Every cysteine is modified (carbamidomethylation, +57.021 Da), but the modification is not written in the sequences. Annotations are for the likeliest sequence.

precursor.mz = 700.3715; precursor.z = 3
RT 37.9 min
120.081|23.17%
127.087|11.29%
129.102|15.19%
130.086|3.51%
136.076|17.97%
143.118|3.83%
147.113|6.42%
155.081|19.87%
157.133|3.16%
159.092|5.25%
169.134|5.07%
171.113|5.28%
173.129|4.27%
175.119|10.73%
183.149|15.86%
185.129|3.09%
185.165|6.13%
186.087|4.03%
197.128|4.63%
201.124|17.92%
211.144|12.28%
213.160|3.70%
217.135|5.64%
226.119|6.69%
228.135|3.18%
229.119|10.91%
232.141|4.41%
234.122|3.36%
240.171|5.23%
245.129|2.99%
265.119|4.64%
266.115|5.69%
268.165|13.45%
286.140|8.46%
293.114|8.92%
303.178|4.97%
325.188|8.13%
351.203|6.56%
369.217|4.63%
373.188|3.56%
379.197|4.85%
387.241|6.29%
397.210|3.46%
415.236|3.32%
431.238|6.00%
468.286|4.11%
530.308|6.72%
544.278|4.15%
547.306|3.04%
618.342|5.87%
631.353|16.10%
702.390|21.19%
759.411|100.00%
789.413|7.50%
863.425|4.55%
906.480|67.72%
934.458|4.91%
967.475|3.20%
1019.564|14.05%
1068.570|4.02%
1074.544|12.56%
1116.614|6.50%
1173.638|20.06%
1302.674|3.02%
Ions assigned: 175.119 [y1]; 789.413 [y7]; 1074.544 [y10]; 293.114 [b2]; 265.119 [a2]; 136.076 [imm. Y]
Interpretation: YEVPVPLNLPSTPTSSIER
Probability correct: 60%

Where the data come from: Species of origin: Gallus gallus. The study asks how gut bacteria of laying hens use myo-inositol, using anaerobic enrichment cultures from ileal and caecal digesta of three hens grown in minimal medium without myo-inositol, with unlabelled myo-inositol or with 13C-labelled myo-inositol. Cultures were sampled over a 36 h time course for metaproteomics with protein stable-isotope probing and 13C-NMR metabolomics. Sample details: material: enrichment culture cell pellet from caecal digesta; treatment: 13C-labelled myo-inositol, 1 mM; dose: 1 mM; time: 8 hour incubation; medium: anaerobic minimal medium, 39 °C. Enzyme used for proteolysis: trypsin. Data were collected with HCD fragmentation on Q Exactive HF.